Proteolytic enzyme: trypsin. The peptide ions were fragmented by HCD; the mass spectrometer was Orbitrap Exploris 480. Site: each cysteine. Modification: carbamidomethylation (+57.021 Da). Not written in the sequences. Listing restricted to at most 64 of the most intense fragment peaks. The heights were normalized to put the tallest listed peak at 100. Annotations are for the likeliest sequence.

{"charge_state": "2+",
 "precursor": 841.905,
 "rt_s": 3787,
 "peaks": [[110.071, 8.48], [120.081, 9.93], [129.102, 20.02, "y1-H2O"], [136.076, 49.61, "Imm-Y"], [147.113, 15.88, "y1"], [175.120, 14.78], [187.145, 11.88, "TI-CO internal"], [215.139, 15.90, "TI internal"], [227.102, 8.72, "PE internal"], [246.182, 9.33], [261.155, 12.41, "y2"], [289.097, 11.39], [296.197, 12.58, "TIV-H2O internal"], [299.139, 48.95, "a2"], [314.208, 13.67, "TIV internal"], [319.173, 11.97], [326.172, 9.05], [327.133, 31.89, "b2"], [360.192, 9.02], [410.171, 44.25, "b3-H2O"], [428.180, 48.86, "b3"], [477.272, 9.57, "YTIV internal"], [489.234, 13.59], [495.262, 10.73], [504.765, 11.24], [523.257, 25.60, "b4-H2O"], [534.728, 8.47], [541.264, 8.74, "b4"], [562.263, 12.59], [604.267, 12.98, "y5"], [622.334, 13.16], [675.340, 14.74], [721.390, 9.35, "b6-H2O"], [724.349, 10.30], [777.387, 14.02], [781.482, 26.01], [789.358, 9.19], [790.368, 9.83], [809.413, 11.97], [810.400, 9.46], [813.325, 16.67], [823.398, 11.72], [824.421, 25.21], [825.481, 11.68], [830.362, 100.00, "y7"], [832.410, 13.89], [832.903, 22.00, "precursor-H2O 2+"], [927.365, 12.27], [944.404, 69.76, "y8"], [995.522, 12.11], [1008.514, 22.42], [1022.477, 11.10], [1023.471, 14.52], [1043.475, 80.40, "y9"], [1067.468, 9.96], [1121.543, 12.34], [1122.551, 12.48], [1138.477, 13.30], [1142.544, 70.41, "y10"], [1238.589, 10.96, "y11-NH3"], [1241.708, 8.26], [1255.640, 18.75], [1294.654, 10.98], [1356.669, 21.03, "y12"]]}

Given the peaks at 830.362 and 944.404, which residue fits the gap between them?
The spacing comes out at 114.042. That corresponds to asparagine (N), residue mass 114.043.

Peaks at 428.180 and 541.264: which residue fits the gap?
The two peaks differ by 113.084; this matches leucine or isoleucine (L/I), residue mass 113.084.

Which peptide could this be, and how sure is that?
YYTIVVNPEDNNNK
Confidence: 0.99

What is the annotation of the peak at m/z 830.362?
Ion: y7. m/z: 830.362. Corresponds to the last 7 residues (PEDNNNK), charge 1+.

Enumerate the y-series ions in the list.
y1, y2, y5, y7, y8, y9, y10 and y12.

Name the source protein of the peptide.
beta-fructofuranosidase (HMPREF2531_00438, A0A139LU42, Bacteroides intestinalis), residues 436 to 449 (other genes whose proteins hold it: 5).

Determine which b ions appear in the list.
b2, b3 and b4.